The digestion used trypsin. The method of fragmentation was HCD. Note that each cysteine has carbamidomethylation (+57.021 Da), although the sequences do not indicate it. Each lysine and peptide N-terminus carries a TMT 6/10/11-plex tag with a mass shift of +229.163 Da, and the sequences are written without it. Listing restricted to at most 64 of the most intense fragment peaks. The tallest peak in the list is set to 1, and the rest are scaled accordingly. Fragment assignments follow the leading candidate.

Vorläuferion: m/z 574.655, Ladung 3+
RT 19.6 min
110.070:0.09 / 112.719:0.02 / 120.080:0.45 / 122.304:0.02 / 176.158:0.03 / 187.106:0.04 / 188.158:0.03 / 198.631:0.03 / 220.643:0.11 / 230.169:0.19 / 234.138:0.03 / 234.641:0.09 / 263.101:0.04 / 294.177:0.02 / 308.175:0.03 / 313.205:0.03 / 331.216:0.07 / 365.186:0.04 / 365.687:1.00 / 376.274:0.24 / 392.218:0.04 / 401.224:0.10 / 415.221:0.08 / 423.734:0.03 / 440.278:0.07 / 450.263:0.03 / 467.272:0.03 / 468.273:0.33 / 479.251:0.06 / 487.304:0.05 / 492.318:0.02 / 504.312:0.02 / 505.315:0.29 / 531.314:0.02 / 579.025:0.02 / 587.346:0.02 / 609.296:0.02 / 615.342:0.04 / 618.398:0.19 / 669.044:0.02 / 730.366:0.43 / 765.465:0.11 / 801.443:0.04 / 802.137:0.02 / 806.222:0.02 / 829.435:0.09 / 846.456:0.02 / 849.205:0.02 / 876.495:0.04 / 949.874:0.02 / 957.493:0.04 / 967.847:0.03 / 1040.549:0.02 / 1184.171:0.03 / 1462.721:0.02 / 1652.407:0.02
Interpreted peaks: 376.274 -> y1 +K, 505.315 -> y2 +E, 618.398 -> y3 +L, 765.465 -> y4 +F, 331.216 -> b1 +T, 468.273 -> b2 +H, 234.641 -> b2++, 615.342 -> b3 +F, 308.175 -> b3++, 730.366 -> b4 +D, 365.687 -> b4++, 829.435 -> b5 +V, 415.221 -> b5++, 957.493 -> b6 +Q, 479.251 -> b6++, 487.304 -> y2-H2O, 876.495 -> y5-NH3, 450.263 -> b2-H2O, 440.278 -> a2, 587.346 -> a3, 801.443 -> a5, 263.101 -> int(FD), 110.070 -> imm. H, 120.080 -> imm. F, 230.169 -> cleaved tag
Best match: THFDVQFLEK
Certainty: confident
Molecular formula: C75[13C]8H126N16[15N]2O21
Monoisotopic mass: 1720.9554 Da
Backbone bonds with an ion: 9 of 9
Termini: one end was not made by the enzyme
Order not fixed by the main ion series: none